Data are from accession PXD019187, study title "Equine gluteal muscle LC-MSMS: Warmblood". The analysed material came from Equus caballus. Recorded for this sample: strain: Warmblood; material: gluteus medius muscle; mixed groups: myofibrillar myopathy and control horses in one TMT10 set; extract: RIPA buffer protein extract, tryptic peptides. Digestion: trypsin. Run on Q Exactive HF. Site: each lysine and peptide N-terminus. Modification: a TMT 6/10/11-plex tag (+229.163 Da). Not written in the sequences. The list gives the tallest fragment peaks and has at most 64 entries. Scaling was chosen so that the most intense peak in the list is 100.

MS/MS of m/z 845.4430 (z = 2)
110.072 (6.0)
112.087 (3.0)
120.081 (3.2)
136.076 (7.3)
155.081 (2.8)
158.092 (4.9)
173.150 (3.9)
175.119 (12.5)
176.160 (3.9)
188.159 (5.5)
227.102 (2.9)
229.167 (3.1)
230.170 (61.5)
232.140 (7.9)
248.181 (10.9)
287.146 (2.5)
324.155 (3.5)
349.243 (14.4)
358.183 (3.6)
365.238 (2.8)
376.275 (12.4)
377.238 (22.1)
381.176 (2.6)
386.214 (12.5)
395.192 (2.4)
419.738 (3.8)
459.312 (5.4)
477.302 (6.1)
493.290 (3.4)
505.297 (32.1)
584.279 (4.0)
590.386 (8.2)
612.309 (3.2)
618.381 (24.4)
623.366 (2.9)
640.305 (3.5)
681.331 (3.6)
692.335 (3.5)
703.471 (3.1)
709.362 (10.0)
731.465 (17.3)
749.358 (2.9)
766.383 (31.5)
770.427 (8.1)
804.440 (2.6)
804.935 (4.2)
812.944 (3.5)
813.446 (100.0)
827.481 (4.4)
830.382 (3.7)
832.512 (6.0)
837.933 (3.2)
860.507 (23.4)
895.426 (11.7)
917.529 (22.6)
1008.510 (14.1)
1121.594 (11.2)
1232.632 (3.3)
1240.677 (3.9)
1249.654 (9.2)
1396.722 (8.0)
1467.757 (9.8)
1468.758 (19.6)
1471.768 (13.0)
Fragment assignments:
175.12  y1+ +R
232.14  y2+ +G
830.38  y8+
377.24  b1+ +F
505.30  b2+ +Q
618.38  b3+ +L
731.47  b4+ +L
860.51  b5+ +E
917.53  b6+ +G
1240.68  b9+ +PPE
158.09  y1-NH3+
386.21  y4-CH4SO+
612.31  y6-CH4SO+
709.36  y7-CH4SO+
766.38  y8-CH4SO+
895.43  y9-CH4SO+
1008.51  y10-CH4SO+
1121.59  y11-CH4SO+
1249.65  y12-CH4SO+
349.24  a1+
477.30  a2+
590.39  a3+
703.47  a4+
832.51  a5+
813.45  precursor-CH4SO++
324.16  internal PPE
381.18  internal EGPP
395.19  internal PPEA
112.09  imm R-NH3
120.08  imm F
230.17  tag ion
Best match: FQLLEGPPEAM[+15.9949]GR (99%)
Modified residues: oxidation on M11
Formula: C72[13C]4H121N18[15N]O22S
Cleavages seen: 9 of 12
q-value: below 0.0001
Source protein: Rab GDP dissociation inhibitor (GDI1, A0A3Q2HND7)
Protein's organism: Equus caballus
Neutral mass: 1688.871 Da
Order not fixed by the main ion series: P7-E9, A10-M11